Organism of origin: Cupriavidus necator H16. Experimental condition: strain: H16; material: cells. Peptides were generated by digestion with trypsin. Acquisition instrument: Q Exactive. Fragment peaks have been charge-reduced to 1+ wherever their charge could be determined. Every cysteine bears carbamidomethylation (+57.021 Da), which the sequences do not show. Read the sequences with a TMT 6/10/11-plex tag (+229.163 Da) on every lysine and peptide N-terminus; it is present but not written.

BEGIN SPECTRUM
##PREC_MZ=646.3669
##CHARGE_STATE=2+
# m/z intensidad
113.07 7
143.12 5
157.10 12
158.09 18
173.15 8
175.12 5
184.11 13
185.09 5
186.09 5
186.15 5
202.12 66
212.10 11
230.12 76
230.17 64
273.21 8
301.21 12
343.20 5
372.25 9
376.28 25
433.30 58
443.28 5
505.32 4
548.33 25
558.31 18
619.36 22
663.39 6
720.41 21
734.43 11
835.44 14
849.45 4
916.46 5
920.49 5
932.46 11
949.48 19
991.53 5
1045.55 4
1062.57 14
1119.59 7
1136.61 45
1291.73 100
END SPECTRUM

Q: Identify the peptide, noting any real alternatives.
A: AAADASAEK
Chance of being right: 99%

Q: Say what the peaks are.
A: y1 at 376.28; y2 at 505.32; y4 at 663.39; y5 at 734.43; y6 at 849.45; y7 at 920.49; y8 at 991.53; b1 at 301.21; b2 at 372.25; b3 at 443.28; b4 at 558.31; b8 at 916.46; a1 at 273.21; precursor at 1291.73; whole tag at 230.17

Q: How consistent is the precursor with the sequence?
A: Calculation gives m/z 646.3665, hence an error of +0.6 ppm.

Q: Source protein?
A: Potassium binding protein Kbp (lysM, Q0KCT9), residues 27 to 35.

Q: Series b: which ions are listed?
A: b1, b2, b3, b4 and b8.